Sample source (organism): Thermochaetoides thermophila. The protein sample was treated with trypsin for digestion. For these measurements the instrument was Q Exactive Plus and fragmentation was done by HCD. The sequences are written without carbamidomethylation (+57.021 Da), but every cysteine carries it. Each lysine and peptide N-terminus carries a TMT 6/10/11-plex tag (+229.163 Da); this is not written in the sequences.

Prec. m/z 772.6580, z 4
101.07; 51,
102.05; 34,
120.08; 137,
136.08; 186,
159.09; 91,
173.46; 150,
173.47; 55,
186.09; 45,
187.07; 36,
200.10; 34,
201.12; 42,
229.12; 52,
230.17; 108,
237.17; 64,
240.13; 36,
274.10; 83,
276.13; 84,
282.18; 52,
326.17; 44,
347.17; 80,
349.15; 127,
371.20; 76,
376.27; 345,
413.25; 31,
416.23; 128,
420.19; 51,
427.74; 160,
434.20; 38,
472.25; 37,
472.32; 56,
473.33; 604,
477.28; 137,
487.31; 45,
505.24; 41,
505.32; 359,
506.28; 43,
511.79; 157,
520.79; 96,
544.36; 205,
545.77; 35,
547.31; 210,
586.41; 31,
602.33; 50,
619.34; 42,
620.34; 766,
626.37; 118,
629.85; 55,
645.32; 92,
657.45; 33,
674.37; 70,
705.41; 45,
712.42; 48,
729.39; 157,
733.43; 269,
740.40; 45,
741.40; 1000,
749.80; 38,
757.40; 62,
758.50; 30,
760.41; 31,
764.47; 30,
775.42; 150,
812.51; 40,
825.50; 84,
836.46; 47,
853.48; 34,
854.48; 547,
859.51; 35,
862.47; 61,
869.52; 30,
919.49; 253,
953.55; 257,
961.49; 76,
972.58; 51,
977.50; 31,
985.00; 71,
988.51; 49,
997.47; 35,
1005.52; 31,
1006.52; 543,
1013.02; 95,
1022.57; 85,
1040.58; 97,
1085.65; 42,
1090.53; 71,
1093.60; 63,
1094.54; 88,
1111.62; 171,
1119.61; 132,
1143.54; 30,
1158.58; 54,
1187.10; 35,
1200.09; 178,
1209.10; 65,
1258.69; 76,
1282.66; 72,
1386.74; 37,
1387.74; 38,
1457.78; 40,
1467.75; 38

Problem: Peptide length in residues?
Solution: Number of residues: 24.

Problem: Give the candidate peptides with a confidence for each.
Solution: GEPIDIVSAFQAYGQYISGEIDEK (prob. 90%)

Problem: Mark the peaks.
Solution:
Q immonium 101.07
E immonium 102.05
F immonium 120.08
Y immonium 136.08
internal-GQ 186.09
internal-GE 187.07
internal-QA 200.10
internal-IS 201.12
internal-ID 229.12
intact tag 230.17
internal-SGE 274.10
internal-FQ 276.13
internal-PID 326.17
internal-AFQ 347.17
internal-YGQ 349.15
y1 376.27
b2 416.23
internal-QAYG 420.19
internal-SAFQ 434.20
y2-H2O 487.31
y2 505.32
y3-H2O 602.33
y3 620.34
b4 626.37
y4 733.43
b5 741.40
b6-H2O 836.46
b6 854.48
y5 862.47
y6 919.49
b7 953.55
y7-H2O 988.51
y7 1006.52
b8-H2O 1022.57
b8 1040.58
b9-H2O 1093.60
b9 1111.62
y8 1119.61
b10 1258.69
y9 1282.66
b11 1386.74
b11 M+1 1387.74
b12 1457.78
y11 1467.75

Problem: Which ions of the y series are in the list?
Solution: y1, y2, y3, y4, y5, y6, y7, y8, y9 and y11.

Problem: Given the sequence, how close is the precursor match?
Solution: m/z (calc) = 772.6536; error = +5.7 ppm.